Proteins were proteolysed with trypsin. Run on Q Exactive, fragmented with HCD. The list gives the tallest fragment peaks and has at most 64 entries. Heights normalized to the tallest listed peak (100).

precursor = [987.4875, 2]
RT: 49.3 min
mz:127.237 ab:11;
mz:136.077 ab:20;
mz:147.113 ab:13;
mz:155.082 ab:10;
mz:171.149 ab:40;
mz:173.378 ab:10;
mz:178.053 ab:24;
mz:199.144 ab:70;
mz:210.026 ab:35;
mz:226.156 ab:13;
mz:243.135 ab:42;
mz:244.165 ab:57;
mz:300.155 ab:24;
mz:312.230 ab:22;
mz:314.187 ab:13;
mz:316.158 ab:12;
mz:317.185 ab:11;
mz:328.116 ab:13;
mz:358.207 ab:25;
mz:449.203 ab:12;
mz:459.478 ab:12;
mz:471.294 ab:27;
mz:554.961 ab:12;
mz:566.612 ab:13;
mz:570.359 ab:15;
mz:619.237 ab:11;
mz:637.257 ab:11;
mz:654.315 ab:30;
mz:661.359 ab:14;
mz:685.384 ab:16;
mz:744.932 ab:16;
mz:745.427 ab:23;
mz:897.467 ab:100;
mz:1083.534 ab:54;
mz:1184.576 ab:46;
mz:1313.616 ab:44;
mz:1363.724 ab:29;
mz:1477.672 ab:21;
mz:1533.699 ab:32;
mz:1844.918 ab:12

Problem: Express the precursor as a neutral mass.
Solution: That works out to 1972.960 Da: (m/z − 1.00728) × 2.

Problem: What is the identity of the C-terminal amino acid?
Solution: Lysine (K)

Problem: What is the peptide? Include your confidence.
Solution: VVIEGYETGEPDDVLNPK (99%)

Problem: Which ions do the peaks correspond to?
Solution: y1 = 147.113, y2 = 244.165, y3 = 358.207, y4 = 471.294, y5 = 570.359, y6 = 685.384, y8 = 897.467, y10 = 1083.534, y11 = 1184.576, y12 = 1313.616, y14 = 1533.699, b2 = 199.144, b3 = 312.230, b6 = 661.359, y2-H2O = 226.156, a2 = 171.149, int. IE = 243.135, int. IEG = 300.155, Imm-Y = 136.077

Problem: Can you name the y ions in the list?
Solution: y1, y2, y3, y4, y5, y6, y8, y10, y11, y12 and y14.